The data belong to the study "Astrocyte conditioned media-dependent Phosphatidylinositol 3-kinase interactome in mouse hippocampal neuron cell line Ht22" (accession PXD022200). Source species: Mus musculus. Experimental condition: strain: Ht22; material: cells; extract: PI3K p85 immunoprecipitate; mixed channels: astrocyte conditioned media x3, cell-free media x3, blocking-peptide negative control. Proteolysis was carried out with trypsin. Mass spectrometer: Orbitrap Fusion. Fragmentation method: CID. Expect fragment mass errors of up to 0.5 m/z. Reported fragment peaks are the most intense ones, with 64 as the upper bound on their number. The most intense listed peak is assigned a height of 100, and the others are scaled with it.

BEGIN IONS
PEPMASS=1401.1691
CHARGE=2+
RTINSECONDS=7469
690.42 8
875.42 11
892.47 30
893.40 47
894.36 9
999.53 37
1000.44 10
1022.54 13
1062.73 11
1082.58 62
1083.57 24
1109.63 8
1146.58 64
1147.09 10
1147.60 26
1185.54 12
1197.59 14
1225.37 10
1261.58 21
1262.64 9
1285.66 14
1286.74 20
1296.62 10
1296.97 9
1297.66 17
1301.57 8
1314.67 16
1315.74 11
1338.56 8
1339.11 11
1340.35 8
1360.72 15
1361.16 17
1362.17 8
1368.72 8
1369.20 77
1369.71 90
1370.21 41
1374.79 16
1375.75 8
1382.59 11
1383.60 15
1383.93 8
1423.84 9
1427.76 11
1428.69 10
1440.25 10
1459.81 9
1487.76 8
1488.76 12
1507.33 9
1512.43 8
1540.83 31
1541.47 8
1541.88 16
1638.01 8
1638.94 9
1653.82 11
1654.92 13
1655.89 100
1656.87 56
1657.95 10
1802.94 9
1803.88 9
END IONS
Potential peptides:
* [iTRAQ8plex]-EQQNAFYEILN[Deamidated]M[Oxidation]PNLNEEQR (0.85)
Modifications: an iTRAQ 8-plex tag on the N-terminus, deamidation on N11 and oxidation on M12; Chemical formula: C113[13C]7H185N32[15N]O42S; Theoretical neutral mass: 2800.3281 Da; Precursor mass error: -1.6 ppm; Explained intensity: 42%; Backbone bonds with an ion: 9 of 19; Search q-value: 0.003; Measured neutral mass: 2800.324 Da; Order not fixed by the main ion series: E1-Q3, N4-A5, P13-R20
Peak identities: 999.53: y8, 1146.58: y9, 1261.58: y10, 1374.79: y11, 1487.76: y12, 690.42: b3, 875.42: b5, 1022.54: b6, 1185.54: b7, 1314.67: b8, 1427.76: b9, 1540.83: b10, 1655.89: b11, 1802.94: b12, 1296.62: b8-H2O, 1297.66: b8-NH3, 1286.74: a8, 1000.44: y8+i, 1262.64: y10+i, 1315.74: b8+i, 1375.75: y11+i, 1428.69: b9+i, 1656.87: b11+i, 1803.88: b12+i